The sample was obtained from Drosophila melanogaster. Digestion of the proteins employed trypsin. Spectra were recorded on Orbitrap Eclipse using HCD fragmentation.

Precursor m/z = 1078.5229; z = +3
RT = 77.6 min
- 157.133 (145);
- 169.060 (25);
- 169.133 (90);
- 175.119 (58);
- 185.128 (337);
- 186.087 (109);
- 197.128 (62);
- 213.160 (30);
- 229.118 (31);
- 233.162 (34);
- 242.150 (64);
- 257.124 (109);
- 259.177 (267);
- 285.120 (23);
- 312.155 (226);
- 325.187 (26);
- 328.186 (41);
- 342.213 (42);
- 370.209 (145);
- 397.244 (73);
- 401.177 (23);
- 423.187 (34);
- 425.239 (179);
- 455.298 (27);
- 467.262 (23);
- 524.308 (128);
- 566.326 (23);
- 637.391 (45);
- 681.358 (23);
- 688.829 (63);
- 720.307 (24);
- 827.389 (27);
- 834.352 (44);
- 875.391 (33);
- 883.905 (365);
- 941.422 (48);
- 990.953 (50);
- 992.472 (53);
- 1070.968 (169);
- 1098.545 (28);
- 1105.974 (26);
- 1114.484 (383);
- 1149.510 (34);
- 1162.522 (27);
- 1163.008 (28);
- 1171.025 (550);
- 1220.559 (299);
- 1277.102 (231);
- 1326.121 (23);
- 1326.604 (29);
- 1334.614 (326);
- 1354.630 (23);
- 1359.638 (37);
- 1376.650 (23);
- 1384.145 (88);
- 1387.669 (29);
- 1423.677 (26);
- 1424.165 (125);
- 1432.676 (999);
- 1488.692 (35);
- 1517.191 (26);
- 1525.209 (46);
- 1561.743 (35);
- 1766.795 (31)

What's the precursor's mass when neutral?
Subtract 1.00728 from the m/z and multiply the result by 3: 3232.547 Da.

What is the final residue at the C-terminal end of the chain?
Arginine, R.

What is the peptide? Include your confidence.
#1 IAGQPVDLVLSC(+57.02)VDNFEARMAINAAC(+57.02)NER [99%]

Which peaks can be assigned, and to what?
157.133	a2
169.133	int(PV-CO)
175.119	y1
185.128	b2
186.087	int(GQ)
197.128	int(PV)
213.160	int(LV)
229.118	int(DL)
242.150	b3
257.124	int(AGQ)
312.155	int(PVD)
325.187	int(QPV)
328.186	int(VDL)
342.213	a4
370.209	b4
401.177	y3-NH3
425.239	int(PVDL)
467.262	b5
524.308	int(PVDLV)
566.326	b6
637.391	int(PVDLVL)
681.358	b7
688.829	y12 2+
720.307	y6
834.352	y7
875.391	y15-NH3 2+
883.905	y15 2+
941.422	y16 2+
990.953	y17 2+
1070.968	y18 2+
1105.974	y19-NH3 2+
1114.484	y19 2+
1149.510	y10
1162.522	y20-NH3 2+
1171.025	y20 2+
1220.559	y21 2+
1277.102	y22 2+
1334.614	y23 2+
1376.650	y12
1384.145	y24 2+
1423.677	y25-H2O 2+
1424.165	y25-NH3 2+
1432.676	y25 2+
1525.209	y27 2+
1766.795	y15

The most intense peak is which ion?
That peak, m/z 1432.676, is y25 2+: the last 25 residues (PVDLVLSCVDNFEARMAINAACNER), charge 2+.